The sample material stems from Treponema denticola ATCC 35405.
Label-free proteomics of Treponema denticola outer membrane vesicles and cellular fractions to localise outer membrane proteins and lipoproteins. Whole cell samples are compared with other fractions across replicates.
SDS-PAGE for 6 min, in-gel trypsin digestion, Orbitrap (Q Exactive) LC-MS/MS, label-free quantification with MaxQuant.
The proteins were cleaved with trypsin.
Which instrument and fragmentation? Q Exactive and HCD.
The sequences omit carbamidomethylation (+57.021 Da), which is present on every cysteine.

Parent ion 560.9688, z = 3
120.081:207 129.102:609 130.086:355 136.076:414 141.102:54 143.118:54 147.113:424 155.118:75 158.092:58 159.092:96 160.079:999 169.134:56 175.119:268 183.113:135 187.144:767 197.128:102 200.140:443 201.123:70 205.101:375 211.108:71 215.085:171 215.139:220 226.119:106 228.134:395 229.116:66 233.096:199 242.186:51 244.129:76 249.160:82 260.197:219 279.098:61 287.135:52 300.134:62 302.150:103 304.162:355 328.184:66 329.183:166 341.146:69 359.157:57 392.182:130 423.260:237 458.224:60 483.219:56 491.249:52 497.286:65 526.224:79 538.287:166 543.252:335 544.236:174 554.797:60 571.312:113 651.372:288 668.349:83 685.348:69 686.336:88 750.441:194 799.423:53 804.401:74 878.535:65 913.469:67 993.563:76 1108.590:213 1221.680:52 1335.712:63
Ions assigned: 129.102 -> y1-H2O, 130.086 -> y1-NH3, 136.076 -> imm Y, 147.113 -> y1, 205.101 -> a2, 215.085 -> b2-H2O, 233.096 -> b2, 242.186 -> y2-H2O, 260.197 -> y2, 328.184 -> internal VLD, 329.183 -> internal TIN, 359.157 -> internal DDK, 392.182 -> internal LDY, 423.260 -> y3, 458.224 -> internal DDKV, 491.249 -> internal VLDY, 497.286 -> y8++, 538.287 -> y4, 554.797 -> y9++, 651.372 -> y5, 750.441 -> y6, 878.535 -> y7, 993.563 -> y8, 1108.590 -> y9, 1221.680 -> y10, 1335.712 -> y11
Top candidate: MTINIDDKVLDYLK
Probability: 0.99
Mass error: +2.5 ppm; Matched intensity: 43%; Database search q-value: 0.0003; Precursor neutral mass: 1679.885 Da